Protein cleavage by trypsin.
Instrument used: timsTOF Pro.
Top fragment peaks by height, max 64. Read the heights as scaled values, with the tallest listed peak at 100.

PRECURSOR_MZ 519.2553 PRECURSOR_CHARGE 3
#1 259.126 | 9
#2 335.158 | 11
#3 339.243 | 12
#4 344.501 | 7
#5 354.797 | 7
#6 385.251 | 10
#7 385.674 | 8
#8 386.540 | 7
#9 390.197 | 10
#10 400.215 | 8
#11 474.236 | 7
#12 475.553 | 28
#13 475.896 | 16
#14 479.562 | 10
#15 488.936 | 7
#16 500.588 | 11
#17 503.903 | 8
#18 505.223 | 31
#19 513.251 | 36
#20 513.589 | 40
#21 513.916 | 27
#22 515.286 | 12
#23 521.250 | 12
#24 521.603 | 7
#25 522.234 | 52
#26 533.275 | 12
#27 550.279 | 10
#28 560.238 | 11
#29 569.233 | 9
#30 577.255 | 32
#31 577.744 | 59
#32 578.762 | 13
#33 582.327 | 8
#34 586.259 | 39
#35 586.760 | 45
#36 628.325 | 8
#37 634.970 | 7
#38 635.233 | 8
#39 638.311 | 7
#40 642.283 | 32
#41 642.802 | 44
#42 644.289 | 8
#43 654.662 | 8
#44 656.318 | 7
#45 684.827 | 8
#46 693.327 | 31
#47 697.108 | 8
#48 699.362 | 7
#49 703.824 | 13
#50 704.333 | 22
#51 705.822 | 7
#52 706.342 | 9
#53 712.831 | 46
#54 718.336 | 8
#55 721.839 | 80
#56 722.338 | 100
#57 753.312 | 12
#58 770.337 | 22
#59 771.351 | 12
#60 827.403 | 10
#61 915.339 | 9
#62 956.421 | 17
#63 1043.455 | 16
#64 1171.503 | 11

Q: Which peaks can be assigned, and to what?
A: 259.13: y2-NH3, 385.25: b4, 385.67: y7++, 390.20: y4, 505.22: y5, 513.25: precursor-H2O+++, 513.59: precursor-NH3+++, 522.23: y9++, 577.26: y10-H2O++, 577.74: y10-NH3++, 582.33: b6-H2O, 586.26: y10++, 586.76: y10++ M+1, 642.28: y6, 642.80: y11++, 693.33: y12++, 712.83: y13-H2O++, 721.84: y13++, 722.34: y13++ M+1, 753.31: y7-NH3, 770.34: y7, 956.42: y8, 1043.46: y9, 1171.50: y10

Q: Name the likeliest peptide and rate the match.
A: LGTLQSWQHDGGEK
Probability correct: 0.99
Alternative assignments: none found

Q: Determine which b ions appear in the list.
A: b4.

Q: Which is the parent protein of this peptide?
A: Quinoprotein amine dehydrogenase (KSU80_19615, A0AB35CBF7), residues 109 to 122 (shared; other genes: 9).

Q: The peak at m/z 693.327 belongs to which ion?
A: The peak at m/z 693.327 is y12++: the last 12 residues (TLQSWQHDGGEK), charge 2+.

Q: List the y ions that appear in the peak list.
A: y4, y5, y6, y7, y8, y9, y10, y11, y12 and y13.